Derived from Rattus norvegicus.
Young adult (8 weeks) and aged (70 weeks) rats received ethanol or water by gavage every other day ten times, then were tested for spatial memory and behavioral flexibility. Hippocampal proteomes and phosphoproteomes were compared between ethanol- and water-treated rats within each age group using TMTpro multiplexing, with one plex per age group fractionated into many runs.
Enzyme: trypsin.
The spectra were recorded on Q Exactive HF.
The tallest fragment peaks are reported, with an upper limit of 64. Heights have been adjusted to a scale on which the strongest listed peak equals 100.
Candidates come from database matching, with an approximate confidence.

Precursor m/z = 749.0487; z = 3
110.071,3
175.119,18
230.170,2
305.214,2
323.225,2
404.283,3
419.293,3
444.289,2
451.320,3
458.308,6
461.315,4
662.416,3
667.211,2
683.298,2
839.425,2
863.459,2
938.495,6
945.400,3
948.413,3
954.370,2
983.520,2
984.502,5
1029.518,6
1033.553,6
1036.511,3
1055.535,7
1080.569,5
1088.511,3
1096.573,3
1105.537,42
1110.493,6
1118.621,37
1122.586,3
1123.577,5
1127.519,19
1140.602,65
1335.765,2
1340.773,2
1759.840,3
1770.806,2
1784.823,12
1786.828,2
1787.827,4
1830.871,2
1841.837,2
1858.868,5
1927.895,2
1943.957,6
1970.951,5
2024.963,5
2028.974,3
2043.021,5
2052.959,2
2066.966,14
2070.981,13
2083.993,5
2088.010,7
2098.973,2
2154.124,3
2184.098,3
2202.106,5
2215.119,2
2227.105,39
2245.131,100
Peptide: (tmtpro)-RPSANC(cam)DPYAVTEAIVR plus a sodium ion in place of a proton (+21.982 Da), site not determined, probability 0.40
What each peak is: 175.119 [y1]; 305.214 [intact tag]; 458.308 [y4]; 461.315 [b1]; 667.211 [int. PSANC(cam)D(na)]; 1110.493 [b7-NH3]; 1118.621 [y10]; 1127.519 [b7]; 1759.840 [a13]; 1770.806 [b13-NH3]; 1784.823 [y16]; 1787.827 [b13]; 1830.871 [a14]; 1841.837 [b14-NH3]; 1858.868 [b14]; 2245.131 [p]